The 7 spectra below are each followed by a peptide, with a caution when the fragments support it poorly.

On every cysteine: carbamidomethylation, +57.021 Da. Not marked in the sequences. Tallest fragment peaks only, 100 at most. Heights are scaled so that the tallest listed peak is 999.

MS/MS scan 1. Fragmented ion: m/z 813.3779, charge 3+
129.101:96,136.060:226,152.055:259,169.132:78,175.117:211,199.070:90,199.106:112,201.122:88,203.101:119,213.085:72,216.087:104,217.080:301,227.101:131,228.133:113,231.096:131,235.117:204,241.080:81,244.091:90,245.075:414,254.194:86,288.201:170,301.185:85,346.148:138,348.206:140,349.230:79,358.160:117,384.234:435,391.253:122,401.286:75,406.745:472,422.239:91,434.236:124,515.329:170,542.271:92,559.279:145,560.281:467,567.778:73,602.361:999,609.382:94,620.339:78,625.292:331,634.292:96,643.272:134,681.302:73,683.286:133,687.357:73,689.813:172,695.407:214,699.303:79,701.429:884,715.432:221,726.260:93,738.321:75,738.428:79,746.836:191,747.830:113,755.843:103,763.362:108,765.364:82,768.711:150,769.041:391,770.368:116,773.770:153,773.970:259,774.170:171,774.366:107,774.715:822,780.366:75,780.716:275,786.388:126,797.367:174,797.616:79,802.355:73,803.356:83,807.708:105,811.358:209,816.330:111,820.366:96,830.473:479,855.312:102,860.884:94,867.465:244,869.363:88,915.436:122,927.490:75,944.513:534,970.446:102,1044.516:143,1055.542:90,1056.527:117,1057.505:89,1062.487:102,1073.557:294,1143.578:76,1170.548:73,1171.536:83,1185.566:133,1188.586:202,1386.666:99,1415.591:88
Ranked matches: {"VQRPKEES(+79.97)SEDENEVSNILR": "tentative, 55%", "VQRPKEESS(+79.97)EDENEVSNILR": "tentative, 45%"}
The peaks do not settle the modification site.
Source protein: OTU domain-containing protein 4 (OTUD4, Q01804)
Matched peaks (first sequence): 175.117 y1, 199.070 internal SE-H2O, 217.080 internal SE, 228.133 b2, 244.091 internal EN, 245.075 internal ED, 288.201 y2, 384.234 b3, 401.286 y3, 434.236 b7^2, 515.329 y4, 602.361 y5, 609.382 b5, 634.292 b11-H3PO4^2, 683.286 b11^2, 701.429 y6, 738.428 b6, 755.843 b13-H3PO4^2, 780.716 prec-H3PO4^3, 807.708 prec-NH3^3, 820.366 b14-H3PO4^2, 830.473 y7, 867.465 b7, 927.490 y8-NH3, 944.513 y8, 1055.542 y9-H2O, 1056.527 y9-NH3, 1073.557 y9, 1188.586 y10

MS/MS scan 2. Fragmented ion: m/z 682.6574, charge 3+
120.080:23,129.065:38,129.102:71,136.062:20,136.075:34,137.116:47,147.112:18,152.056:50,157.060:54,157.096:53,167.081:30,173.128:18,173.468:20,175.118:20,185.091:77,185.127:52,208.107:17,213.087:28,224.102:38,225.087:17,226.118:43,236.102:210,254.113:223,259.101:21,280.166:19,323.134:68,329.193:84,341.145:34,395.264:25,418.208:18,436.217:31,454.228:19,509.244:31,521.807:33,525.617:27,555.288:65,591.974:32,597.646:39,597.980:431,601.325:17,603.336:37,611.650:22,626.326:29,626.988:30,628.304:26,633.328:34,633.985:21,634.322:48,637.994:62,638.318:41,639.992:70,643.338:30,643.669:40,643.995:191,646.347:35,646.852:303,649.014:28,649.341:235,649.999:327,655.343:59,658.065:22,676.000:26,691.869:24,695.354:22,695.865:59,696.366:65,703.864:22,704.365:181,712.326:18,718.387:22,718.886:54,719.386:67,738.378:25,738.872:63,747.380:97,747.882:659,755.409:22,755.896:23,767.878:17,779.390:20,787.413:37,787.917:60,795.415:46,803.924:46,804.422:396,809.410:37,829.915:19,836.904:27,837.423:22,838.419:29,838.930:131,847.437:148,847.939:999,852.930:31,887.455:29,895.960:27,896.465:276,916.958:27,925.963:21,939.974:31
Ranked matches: {"SS(+79.97)PSLSDSYSHLSGR(+10.01)PIR(+10.01)": "tentative, 50%", "S(+79.97)SPSLSDSYSHLSGR(+10.01)PIR(+10.01)": "tentative, 45%"}
The peaks do not settle the modification site.
Source protein: GRB10-interacting GYF protein 1 (GIGYF1, O75420)
Matched peaks (first sequence): 136.075 imm Y, 157.060 b2-H3PO4, 157.096 internal PS-CO, 167.081 internal PS-H2O, 185.091 internal PS, 185.127 y1, 254.113 b3-H3PO4, 341.145 b4-H3PO4, 395.264 y3, 454.228 b5-H3PO4, 521.807 y9^2, 597.980 y16^3, 603.336 y10^2, 646.852 y11^2, 649.999 prec-H3PO4^3, 695.354 y12-H2O^2, 704.365 y12^2, 738.872 y13-H2O^2, 747.882 y13^2, 795.415 y14-H2O^2, 804.422 y14^2, 838.930 y15-H2O^2, 847.939 y15^2, 887.455 y16-H2O^2, 896.465 y16^2

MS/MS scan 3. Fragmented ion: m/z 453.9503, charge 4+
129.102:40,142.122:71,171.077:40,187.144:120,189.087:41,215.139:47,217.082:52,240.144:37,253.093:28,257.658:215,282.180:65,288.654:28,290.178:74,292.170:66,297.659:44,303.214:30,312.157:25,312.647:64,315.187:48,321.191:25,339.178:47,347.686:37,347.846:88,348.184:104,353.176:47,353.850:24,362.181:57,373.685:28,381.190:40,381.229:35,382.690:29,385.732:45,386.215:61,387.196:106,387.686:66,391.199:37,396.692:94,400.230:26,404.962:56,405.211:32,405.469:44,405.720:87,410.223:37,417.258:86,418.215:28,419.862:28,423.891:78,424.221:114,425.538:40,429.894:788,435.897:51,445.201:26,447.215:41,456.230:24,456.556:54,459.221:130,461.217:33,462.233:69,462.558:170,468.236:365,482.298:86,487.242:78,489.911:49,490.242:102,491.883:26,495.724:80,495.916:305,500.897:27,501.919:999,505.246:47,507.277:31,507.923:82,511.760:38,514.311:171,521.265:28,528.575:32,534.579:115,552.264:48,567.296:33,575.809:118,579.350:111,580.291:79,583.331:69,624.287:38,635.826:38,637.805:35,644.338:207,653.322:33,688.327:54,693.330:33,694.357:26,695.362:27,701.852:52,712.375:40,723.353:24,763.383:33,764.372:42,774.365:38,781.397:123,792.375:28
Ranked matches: no confident match

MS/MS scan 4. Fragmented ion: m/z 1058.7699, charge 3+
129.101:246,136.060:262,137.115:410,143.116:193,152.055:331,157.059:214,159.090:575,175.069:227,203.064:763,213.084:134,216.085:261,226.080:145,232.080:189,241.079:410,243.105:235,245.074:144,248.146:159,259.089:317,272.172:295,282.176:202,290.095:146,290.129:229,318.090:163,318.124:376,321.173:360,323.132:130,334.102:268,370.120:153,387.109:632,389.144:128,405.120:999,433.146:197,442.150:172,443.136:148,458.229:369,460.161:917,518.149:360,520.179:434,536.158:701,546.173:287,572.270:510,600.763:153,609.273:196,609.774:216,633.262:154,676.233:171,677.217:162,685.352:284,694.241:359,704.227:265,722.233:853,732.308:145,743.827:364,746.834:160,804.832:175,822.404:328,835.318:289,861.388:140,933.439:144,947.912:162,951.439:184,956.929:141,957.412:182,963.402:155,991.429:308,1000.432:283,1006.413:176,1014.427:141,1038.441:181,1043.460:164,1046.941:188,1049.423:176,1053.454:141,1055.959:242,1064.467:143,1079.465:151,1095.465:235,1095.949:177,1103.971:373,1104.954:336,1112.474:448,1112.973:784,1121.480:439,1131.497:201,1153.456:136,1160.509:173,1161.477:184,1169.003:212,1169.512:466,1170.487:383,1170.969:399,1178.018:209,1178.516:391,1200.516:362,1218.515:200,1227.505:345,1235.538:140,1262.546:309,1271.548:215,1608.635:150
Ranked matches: {"SDSDMWINQSSSLDSSTSS(+79.97)QEHLNHSSK": "tentative, 40%", "SDSDMWINQSSSLDSSTS(+79.97)SQEHLNHSSK": "tentative, 40%", "SDSDMWINQSSSLDSS(+79.97)TSSQEHLNHSSK": "doubtful, 10%", "SDSDMWINQSSSLDSST(+79.97)SSQEHLNHSSK": "doubtful, 5%"}
The peaks do not settle the modification site.
Source protein: Afadin (AFDN, P55196)
Matched peaks (first sequence): 129.101 y1-H2O, 159.090 imm W, 175.069 a2, 203.064 b2, 290.095 b3, 318.090 internal DSD, 321.173 y3, 334.102 internal SDM, 387.109 b4-H2O, 405.120 b4, 433.146 internal DMW, 458.229 y4, 518.149 b5-H2O, 520.179 internal SDMW, 536.158 b5, 572.270 y5, 685.352 y6, 694.241 a6, 704.227 b6-H2O, 722.233 b6, 804.832 y14^2, 822.404 y7, 835.318 b7, 933.439 y8-H2O, 956.929 y18-H3PO4^2, 1000.432 y19-H3PO4^2, 1049.423 y19^2, 1064.467 y20-H3PO4^2, 1121.480 y21-H3PO4^2, 1161.477 y21-H2O^2, 1170.487 y21^2, 1170.969 y21^2 isotope, 1178.018 y22-H3PO4^2, 1178.516 y22-H3PO4^2 isotope, 1218.515 y22-NH3^2, 1608.635 y14

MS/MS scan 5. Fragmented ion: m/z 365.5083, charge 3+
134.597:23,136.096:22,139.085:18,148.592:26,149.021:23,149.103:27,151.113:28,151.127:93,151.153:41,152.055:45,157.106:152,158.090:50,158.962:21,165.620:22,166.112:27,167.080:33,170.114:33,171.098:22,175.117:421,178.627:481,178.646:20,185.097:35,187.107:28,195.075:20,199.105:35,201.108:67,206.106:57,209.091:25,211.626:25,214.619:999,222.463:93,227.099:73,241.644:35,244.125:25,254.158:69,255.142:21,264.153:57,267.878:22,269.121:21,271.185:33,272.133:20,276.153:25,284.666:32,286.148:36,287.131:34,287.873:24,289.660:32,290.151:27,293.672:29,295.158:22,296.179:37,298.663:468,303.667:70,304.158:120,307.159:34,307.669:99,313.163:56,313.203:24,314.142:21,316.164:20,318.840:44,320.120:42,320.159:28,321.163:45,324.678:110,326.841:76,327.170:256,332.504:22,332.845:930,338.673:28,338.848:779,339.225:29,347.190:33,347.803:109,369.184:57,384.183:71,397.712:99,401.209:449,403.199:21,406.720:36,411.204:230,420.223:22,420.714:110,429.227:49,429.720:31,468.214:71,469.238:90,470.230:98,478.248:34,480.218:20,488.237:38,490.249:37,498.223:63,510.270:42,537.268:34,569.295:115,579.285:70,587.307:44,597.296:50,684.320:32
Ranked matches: {"RRDVS(+79.97)PER": "confident, 99%"}
Chemical formula: C40H72N17O17P; Precursor mass error: +0.1 ppm; Matched intensity: 53%; Source protein: Membrane-associated guanylate kinase, WW and PDZ domain-containing protein 1 (MAGI1, Q96QZ7)
Matched peaks: 148.592 b2-NH3^2, 157.106 b2^2, 158.090 y1-NH3, 175.117 y1, 199.105 internal PE-CO, 201.108 y3^2, 206.106 b3-NH3^2, 209.091 internal PE-H2O, 214.619 b3^2, 227.099 internal PE, 264.153 b4^2, 272.133 internal RD, 286.148 y2-H2O, 287.131 y2-NH3, 296.179 b2-NH3, 298.663 b5-H3PO4^2, 304.158 y2, 313.203 b2, 332.845 prec-H3PO4^3, 347.190 b6-H3PO4^2, 384.183 y3-NH3, 401.209 y3, 411.204 b3-NH3, 420.714 y7-H3PO4^2, 470.230 y4-H3PO4, 510.270 b4-NH3, 569.295 y5-H3PO4, 684.320 y6-H3PO4

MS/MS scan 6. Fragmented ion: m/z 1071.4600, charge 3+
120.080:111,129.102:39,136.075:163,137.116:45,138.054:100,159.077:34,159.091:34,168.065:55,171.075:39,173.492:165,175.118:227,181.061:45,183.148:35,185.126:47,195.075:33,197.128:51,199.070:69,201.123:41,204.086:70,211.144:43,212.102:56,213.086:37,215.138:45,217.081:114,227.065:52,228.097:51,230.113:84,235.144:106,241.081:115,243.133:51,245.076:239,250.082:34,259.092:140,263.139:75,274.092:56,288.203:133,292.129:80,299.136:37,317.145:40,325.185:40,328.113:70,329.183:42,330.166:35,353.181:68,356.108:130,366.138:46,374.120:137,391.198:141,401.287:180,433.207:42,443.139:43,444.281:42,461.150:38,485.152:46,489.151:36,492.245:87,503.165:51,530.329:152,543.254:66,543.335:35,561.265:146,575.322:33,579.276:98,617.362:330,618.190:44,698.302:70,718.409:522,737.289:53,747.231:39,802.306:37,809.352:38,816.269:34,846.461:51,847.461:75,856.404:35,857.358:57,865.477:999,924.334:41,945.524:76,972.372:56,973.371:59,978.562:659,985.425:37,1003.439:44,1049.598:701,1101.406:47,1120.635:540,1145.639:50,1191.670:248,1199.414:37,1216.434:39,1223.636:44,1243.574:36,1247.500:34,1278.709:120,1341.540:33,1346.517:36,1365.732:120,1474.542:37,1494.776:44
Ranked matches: {"VYQTS(+79.97)PTDEDEEDEESSAAALFTSELLR": "leaning, 80%", "VYQTSPT(+79.97)DEDEEDEESSAAALFTSELLR": "doubtful, 15%"}
The peaks do not settle the modification site.
Source protein: TRAF2 and NCK-interacting protein kinase (TNIK, Q9UKE5)
Matched peaks (first sequence): 120.080 imm F, 136.075 imm Y, 159.077 internal SA, 175.118 y1, 185.126 internal AL, 199.070 internal TD-H2O, 212.102 internal QT-H2O, 215.138 internal EL-CO, 217.081 internal TD, 227.065 internal DE-H2O, 230.113 internal QT, 235.144 a2, 241.081 internal EE-H2O, 243.133 internal EL, 245.076 internal DE, 259.092 internal EE, 263.139 b2, 288.203 y2, 292.129 internal YQ, 317.145 internal SSAA, 330.166 internal SEL, 356.108 internal EDE-H2O, 374.120 internal EDE, 391.198 b3, 401.287 y3, 461.150 internal TDED, 489.151 internal DEDE, 492.245 b4, 503.165 internal EDEE, 530.329 y4, 561.265 b5-H3PO4, 617.362 y5, 718.409 y6, 847.461 y7-H2O, 865.477 y7, 972.372 b8, 973.371 b8 isotope, 978.562 y8, 1003.439 b9-H3PO4, 1049.598 y9, 1101.406 b9, 1120.635 y10, 1191.670 y11, 1199.414 b10-NH3, 1216.434 b10, 1247.500 b11-H3PO4, 1278.709 y12, 1365.732 y13, 1494.776 y14

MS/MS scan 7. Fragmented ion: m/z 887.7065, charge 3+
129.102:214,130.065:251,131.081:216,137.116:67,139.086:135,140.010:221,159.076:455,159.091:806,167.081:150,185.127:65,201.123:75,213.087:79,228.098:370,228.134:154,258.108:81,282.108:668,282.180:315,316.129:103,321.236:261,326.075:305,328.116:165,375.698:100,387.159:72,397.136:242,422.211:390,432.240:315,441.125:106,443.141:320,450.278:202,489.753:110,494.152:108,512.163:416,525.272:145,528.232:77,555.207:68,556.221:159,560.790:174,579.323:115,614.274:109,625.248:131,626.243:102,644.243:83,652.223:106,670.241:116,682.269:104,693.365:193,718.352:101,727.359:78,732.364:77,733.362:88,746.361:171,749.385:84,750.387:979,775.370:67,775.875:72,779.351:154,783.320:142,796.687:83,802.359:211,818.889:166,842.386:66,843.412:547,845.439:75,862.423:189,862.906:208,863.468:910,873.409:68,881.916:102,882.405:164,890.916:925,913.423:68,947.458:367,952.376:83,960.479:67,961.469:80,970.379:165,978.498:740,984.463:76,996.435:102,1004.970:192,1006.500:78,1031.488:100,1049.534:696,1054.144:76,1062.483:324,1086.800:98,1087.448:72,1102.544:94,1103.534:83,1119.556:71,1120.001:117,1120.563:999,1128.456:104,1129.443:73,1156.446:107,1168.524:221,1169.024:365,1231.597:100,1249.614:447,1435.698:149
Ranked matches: {"SAS(+79.97)PDDDLGSSNWEAADLGNEER(+10.01)K(+8.01)": "confident, 98%"}
Chemical formula: C92[13C]12H160N25[15N]6O48P; Precursor mass error: -0.7 ppm; Matched intensity: 65%; Source protein: Small acidic protein (SMAP, O00193)
Matched peaks: 131.081 a2, 137.116 y1-H2O, 159.076 b2, 159.091 imm W, 213.087 internal PD, 228.098 b3-H3PO4, 258.108 internal AAD, 316.129 internal WE, 321.236 y2, 326.075 b3, 328.116 internal PDD, 375.698 y6^2, 432.240 y7^2, 443.141 internal PDDD, 450.278 y3, 489.753 y8^2, 525.272 y9^2, 555.207 b6-H3PO4, 556.221 internal PDDDL, 560.790 y10^2, 579.323 y4, 693.365 y5, 718.352 y12^2, 733.362 y6-NH3, 750.387 y6, 775.370 y13^2, 775.875 y13^2 isotope, 779.351 y21^3, 783.320 b8-H3PO4, 818.889 y14^2, 863.468 y7, 881.916 y16-H2O^2, 882.405 y16-NH3^2, 890.916 y16^2, 947.458 y17^2, 960.479 y8-H2O, 961.469 y8-NH3, 978.498 y8, 1004.970 y18^2, 1049.534 y9, 1062.483 y19^2, 1120.001 y20^2, 1120.563 y10, 1128.456 b12-H3PO4, 1129.443 b12-H3PO4 isotope, 1168.524 y21^2, 1169.024 y21^2 isotope, 1231.597 y11-H2O, 1249.614 y11, 1435.698 y12

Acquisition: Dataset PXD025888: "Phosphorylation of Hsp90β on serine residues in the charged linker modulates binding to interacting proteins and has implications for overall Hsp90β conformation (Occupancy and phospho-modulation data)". The sample originates from Homo sapiens. Instrument of acquisition: Orbitrap Fusion.